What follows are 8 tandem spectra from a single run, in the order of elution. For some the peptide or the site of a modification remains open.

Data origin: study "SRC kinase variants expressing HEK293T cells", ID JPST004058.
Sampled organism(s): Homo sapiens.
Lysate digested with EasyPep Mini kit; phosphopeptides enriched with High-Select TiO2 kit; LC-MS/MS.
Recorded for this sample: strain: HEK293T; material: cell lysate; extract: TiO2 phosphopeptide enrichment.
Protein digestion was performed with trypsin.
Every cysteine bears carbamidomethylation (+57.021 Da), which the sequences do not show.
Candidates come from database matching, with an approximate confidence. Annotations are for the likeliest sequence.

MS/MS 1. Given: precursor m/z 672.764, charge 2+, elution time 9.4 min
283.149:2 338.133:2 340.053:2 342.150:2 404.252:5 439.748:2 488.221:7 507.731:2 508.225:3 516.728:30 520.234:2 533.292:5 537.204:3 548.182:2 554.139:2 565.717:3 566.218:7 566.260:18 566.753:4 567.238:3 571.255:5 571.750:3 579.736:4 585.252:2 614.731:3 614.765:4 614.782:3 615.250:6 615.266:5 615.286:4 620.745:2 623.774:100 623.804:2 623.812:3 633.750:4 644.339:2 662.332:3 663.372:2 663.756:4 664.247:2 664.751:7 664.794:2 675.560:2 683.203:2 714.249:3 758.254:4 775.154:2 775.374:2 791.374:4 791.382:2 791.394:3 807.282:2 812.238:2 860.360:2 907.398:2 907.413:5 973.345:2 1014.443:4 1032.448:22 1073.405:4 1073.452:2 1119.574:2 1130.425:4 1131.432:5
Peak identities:
533.292	y5
662.332	y6
579.736	y10++
683.203	b6
812.238	b7
714.249	b7-H3PO4
623.774	precursor-H3PO4++
663.756	precursor-H2O++
664.247	precursor-NH3++
Peptide candidates:
1. EGET(+79.97)EGEVGTEK 0.90
PTMs: phosphorylation on T4; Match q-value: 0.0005

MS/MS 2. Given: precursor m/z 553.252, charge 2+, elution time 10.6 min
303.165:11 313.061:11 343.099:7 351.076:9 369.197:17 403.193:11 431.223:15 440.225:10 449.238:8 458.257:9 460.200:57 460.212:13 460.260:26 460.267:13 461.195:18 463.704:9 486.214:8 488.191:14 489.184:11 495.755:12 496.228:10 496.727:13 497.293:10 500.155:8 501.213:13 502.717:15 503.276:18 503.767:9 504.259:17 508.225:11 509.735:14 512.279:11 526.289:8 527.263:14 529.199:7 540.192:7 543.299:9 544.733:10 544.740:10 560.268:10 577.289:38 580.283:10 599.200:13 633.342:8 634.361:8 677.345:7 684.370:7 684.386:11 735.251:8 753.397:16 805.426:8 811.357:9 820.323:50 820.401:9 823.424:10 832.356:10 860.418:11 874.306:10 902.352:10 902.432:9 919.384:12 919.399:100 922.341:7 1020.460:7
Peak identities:
449.238	y4
577.289	y5
820.323	y6
919.399	y7
460.200	y7++
509.735	y8++
529.199	b4
303.165	y3-H2O
431.223	y4-H2O
560.268	y5-NH3
902.352	y7-NH3
501.213	y8-NH3++
504.259	precursor-H3PO4++
544.733	precursor-NH3++
500.155	int Y(+79.97)QQ
Peptide candidates:
1. SVVY(+79.97)QQSSK 0.99
PTMs: phosphorylation on Y4

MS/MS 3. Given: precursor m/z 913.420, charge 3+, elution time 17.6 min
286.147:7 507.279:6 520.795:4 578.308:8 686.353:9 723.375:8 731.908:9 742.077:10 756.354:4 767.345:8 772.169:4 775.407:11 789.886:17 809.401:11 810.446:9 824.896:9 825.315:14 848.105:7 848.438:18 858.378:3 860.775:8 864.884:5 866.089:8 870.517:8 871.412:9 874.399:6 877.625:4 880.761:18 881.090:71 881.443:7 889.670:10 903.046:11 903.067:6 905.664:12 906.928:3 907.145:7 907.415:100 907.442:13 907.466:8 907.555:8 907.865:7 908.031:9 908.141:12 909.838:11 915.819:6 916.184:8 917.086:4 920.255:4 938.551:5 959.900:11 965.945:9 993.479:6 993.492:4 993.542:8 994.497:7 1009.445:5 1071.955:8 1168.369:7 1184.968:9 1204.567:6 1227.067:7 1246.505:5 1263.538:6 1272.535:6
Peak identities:
507.279	y5
578.308	y6
809.401	y9
993.479	y11
1227.067	y23++
286.147	b2
810.446	b7
938.551	b8
789.886	b13++
864.884	b14-NH3++
1071.955	b19-H2O++
880.761	precursor-H3PO4+++
907.415	precursor-H2O+++
Peptide candidates:
1. ERPVQSLKTS(+79.97)RDTS(+79.97)PSSGSAVSSSK 0.40
2. ERPVQSLKTSRDT(+79.97)S(+79.97)PSSGSAVSSSK 0.25
3. ERPVQSLKT(+79.97)SRDTS(+79.97)PSSGSAVSSSK 0.15

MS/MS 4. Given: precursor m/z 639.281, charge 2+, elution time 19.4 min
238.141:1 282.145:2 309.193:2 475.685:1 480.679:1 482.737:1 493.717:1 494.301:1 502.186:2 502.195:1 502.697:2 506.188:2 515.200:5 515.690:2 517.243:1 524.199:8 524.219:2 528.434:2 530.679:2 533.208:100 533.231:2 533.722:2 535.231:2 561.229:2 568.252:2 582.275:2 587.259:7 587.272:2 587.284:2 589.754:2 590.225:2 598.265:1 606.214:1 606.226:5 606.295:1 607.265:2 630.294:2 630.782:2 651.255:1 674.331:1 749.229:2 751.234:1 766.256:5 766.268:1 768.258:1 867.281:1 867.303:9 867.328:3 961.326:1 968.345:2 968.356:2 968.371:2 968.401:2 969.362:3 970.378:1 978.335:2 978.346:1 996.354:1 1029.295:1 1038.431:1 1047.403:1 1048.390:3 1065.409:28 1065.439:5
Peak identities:
606.226	y4
766.256	y5
867.303	y6
968.356	y7
1065.409	y8
533.208	y8++
589.754	y9++
749.229	y5-NH3
475.685	y7-H2O++
1047.403	y8-H2O
1048.390	y8-NH3
524.199	y8-H2O++
494.301	b5-H2O
630.782	precursor-NH3++
Peptide candidates:
1. VIPTTCTY(+79.97)SR 0.99
PTMs: phosphorylation on Y8; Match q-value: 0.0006

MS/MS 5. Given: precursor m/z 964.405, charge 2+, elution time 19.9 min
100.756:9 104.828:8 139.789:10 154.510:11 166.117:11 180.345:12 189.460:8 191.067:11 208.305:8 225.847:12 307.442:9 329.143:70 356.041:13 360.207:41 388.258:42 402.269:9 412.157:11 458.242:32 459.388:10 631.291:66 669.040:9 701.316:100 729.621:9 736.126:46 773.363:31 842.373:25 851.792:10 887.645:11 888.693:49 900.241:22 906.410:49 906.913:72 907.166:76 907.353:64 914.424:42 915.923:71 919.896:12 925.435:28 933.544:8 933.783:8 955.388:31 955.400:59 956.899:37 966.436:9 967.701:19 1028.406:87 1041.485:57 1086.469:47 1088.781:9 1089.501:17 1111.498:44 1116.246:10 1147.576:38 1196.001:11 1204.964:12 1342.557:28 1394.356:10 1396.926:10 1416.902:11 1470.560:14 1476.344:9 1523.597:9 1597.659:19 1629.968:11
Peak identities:
458.242	y4
701.316	y7
1086.469	y11
1597.659	y16
1028.406	b11
1470.560	b16
919.896	y19-H2O++
955.400	precursor-H2O++
329.143	int EQA
Peptide candidates:
1. ASATS(+79.97)VSSAGEQAAGDPEGR 0.40
2. ASATSVS(+79.97)SAGEQAAGDPEGR 0.30
3. ASAT(+79.97)SVSSAGEQAAGDPEGR 0.10
4. ASATSVSS(+79.97)AGEQAAGDPEGR 0.05

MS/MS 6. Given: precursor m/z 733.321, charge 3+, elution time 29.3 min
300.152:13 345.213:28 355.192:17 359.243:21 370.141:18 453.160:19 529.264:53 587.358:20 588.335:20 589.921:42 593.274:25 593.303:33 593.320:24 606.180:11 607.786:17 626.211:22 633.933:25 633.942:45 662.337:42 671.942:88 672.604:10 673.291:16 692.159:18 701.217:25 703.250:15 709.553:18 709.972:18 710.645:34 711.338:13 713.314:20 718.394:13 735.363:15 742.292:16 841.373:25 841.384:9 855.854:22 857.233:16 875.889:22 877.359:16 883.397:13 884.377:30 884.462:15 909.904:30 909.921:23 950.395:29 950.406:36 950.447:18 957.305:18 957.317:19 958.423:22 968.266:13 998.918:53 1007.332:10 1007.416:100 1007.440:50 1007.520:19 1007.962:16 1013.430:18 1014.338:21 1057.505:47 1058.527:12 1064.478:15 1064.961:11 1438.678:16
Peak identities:
359.243	y3
587.358	y5
1057.505	y9
529.264	y9++
593.303	y10++
884.377	y14++
1007.416	y16++
671.942	y16+++
300.152	b3
855.854	b14++
998.918	y16-NH3++
Peptide candidates:
1. ALDMSY(+79.97)DHKPEDEVELAR 0.70
2. ALDMS(+79.97)YDHKPEDEVELAR 0.20

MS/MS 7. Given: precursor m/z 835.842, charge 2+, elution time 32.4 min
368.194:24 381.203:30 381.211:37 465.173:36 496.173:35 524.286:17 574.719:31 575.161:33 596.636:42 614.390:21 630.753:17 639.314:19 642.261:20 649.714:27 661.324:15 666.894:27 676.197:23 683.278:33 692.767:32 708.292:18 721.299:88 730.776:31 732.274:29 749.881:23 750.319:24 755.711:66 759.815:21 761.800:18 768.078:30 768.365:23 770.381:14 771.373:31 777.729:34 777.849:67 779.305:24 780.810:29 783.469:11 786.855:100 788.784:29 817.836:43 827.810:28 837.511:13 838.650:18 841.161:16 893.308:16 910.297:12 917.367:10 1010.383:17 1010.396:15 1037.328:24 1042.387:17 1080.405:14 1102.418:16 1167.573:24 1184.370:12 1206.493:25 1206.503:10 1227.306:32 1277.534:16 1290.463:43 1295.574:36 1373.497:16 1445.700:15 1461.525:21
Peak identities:
381.211	y3
1010.383	y8
1206.503	y10
1373.497	y11
730.776	y12++
465.173	b4
1290.463	b11
786.855	precursor-H3PO4++
Peptide candidates:
1. LPSS(+79.97)PVY(+79.97)EDAASFK 0.70
2. LPS(+79.97)SPVY(+79.97)EDAASFK 0.15

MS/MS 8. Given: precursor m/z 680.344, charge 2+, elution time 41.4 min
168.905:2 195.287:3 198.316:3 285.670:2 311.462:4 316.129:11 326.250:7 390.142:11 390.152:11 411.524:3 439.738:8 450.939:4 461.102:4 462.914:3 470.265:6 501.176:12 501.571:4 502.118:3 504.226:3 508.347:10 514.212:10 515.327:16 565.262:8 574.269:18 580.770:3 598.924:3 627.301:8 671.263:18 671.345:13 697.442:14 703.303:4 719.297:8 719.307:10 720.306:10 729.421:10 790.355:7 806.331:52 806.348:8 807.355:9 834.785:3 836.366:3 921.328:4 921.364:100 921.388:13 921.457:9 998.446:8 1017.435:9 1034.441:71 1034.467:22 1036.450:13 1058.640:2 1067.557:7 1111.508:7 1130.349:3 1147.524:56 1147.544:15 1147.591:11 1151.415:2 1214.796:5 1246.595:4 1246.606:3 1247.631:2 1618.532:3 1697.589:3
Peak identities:
390.142	y2
719.297	y5
806.331	y6
921.364	y7
1034.441	y8
1147.524	y9
574.269	y9++
1246.595	y10
501.176	y3-H2O
565.262	y9-H2O++
671.345	precursor-H2O++
Peptide candidates:
1. IVLLDSSLEY(+79.97)K 0.99
PTMs: phosphorylation on Y10